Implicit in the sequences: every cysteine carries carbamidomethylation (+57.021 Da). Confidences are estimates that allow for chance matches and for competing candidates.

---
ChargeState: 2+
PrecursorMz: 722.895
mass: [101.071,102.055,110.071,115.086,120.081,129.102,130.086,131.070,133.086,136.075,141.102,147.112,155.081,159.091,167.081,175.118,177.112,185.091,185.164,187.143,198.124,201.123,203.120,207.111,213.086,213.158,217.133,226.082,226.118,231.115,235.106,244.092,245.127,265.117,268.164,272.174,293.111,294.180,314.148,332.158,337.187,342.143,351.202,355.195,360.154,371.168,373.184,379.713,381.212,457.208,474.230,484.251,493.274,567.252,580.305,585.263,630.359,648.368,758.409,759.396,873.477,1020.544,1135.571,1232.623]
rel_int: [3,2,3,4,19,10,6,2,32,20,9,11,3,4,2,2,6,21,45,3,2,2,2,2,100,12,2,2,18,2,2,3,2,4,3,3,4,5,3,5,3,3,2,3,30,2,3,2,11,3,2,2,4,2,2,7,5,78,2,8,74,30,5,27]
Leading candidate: VIPDFPQPGISFK
ID confidence: secure
Modified residues: none | Chemical formula: C70H105N15O18 | Calculated monoisotopic mass: 1443.7762 Da | Cleavages seen: 8 of 12 | Precursor neutral mass: 1443.775 Da | Order taken from the database: V1-I2, P6-Q7, P8-I10
Interpreted peaks: Q immonium = 101.071 | F immonium = 120.081 | y1-H2O = 129.102 | y1-NH3 = 130.086 | y1 = 147.112 | internal-PG = 155.081 | internal-PD-CO = 185.091 | a2 = 185.164 | internal-PQ-CO = 198.124 | internal-IS = 201.123 | internal-SF-CO = 207.111 | internal-PD = 213.086 | b2 = 213.158 | internal-FP-CO = 217.133 | internal-PQ = 226.118 | internal-SF = 235.106 | internal-FP = 245.127 | internal-PGI = 268.164 | y2 = 294.180 | internal-PGIS = 355.195 | internal-PDF = 360.154 | internal-FPQ = 373.184 | y7-H2O^2+ = 379.713 | y3 = 381.212 | internal-PDFP = 457.208 | internal-PQPGI = 493.274 | internal-PQPGIS = 580.305 | internal-PDFPQ = 585.263 | y6-H2O = 630.359 | y6 = 648.368 | y7-H2O = 758.409 | y7-NH3 = 759.396 | y8 = 873.477 | y9 = 1020.544 | y10 = 1135.571 | y11 = 1232.623

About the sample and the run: The enzyme used for digestion was trypsin. Acquired on Q Exactive. Fragment m/z values are singly charged equivalents where a charge could be assigned, and as recorded otherwise.